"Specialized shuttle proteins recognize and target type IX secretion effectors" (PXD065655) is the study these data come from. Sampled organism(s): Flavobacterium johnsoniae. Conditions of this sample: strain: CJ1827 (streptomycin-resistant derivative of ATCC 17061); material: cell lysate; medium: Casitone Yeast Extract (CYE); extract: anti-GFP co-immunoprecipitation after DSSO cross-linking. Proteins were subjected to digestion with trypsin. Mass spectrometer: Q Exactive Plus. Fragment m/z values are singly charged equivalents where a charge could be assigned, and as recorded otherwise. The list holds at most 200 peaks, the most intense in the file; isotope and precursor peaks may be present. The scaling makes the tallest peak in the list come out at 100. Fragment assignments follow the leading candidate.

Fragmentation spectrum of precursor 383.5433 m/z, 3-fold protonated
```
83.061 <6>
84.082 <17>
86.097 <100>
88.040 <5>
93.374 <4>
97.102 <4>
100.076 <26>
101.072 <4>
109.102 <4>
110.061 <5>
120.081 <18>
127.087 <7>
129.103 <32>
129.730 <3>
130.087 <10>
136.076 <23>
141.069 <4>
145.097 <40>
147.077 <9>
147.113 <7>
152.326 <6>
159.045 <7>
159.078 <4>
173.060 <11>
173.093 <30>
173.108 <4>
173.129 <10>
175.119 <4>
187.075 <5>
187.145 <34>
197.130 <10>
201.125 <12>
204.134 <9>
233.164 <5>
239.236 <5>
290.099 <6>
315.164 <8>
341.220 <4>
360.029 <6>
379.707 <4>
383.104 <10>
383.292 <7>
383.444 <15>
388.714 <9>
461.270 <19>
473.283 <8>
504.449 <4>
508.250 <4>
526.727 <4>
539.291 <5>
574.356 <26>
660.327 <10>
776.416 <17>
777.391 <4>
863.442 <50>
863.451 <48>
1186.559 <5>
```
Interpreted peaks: {"147.113": "y1 +K", "204.134": "y2 +G", "461.270": "y4 +KE", "574.356": "y5 +I", "776.416": "y7 +SD", "388.714": "y7^2", "863.451": "y8 +S", "539.291": "y10^2 +TL", "173.093": "b2 +AT", "129.103": "y1-18", "130.087": "y1-17", "315.164": "y3-18", "379.707": "y7-18^2", "145.097": "a2", "173.129": "internal-LS-28", "201.125": "internal-LS", "290.099": "internal-SSD", "84.082": "imm(K-17)", "86.097": "imm(L/I)", "88.040": "imm(D)"}
Candidate sequences:
1) ATLSSDIKEGK (prob. 99%)
PTMs: none | Chemical formula: C48H85N13O19 | Matched intensity: 55% | Residues whose order the peaks leave open: S5-D6, K8-E9